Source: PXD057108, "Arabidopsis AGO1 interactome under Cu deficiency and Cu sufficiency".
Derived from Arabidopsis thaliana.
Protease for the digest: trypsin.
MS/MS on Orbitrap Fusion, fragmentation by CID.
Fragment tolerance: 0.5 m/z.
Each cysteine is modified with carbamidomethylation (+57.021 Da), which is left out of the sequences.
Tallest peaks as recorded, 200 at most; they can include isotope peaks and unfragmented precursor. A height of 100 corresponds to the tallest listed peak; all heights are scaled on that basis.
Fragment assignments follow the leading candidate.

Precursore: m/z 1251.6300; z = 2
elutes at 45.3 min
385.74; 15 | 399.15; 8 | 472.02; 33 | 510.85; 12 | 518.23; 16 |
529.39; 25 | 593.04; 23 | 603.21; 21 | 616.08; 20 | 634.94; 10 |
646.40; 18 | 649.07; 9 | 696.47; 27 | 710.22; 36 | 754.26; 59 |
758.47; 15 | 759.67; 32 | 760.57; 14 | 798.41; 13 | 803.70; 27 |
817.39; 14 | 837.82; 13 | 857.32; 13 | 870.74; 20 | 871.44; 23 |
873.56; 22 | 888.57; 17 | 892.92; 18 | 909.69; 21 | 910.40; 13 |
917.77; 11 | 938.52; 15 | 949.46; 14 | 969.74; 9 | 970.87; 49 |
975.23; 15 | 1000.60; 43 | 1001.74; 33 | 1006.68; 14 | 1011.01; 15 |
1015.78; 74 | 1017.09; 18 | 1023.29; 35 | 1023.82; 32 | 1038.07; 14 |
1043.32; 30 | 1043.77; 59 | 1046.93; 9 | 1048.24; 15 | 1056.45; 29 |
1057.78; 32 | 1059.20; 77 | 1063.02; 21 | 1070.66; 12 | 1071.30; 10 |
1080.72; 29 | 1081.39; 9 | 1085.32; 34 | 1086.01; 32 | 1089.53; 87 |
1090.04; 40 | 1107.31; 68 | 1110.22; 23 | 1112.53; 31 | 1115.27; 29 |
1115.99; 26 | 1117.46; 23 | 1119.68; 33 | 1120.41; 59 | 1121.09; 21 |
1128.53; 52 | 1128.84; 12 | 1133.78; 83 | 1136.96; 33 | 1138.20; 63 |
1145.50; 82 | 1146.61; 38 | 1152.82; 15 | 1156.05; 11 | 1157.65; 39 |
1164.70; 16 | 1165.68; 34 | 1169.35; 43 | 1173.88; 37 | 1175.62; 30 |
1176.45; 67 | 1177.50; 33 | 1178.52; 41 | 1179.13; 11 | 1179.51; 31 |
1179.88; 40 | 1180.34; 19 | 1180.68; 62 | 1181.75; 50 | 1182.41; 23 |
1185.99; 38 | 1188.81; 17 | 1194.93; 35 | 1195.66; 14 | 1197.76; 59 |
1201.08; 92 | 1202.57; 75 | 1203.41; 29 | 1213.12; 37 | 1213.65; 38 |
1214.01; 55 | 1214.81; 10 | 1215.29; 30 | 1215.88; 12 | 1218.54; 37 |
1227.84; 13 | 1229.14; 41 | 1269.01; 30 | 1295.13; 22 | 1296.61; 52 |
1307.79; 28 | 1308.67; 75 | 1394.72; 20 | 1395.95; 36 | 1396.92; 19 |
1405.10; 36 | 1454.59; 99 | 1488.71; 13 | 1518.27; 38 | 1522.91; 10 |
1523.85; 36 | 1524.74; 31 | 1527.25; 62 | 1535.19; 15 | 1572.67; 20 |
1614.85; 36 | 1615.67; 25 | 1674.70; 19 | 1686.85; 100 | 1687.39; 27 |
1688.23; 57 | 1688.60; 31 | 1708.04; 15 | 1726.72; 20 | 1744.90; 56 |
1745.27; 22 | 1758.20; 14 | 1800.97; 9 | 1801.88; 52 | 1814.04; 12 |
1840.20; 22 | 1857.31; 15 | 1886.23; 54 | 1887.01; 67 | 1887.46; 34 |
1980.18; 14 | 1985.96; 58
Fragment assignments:
y6	646.40
y8	888.57
y10	1180.68
y11	1308.67
y13	1523.85
y14	1686.85
y16	1887.01
b14	1614.85
b17	1985.96
b21 2+	1164.70
y8-NH3	871.44
b4-NH3	399.15
b8-H2O	798.41
b10-H2O	1089.53
b15-NH3	1726.72
y10 iso1	1181.75
y13 iso1	1524.74
b14 iso1	1615.67
Candidate sequences:
#1 SKAEAESLYQSKYEELQ[Deamidated]ITAGR: 35%
Neutral mass: 2501.245 Da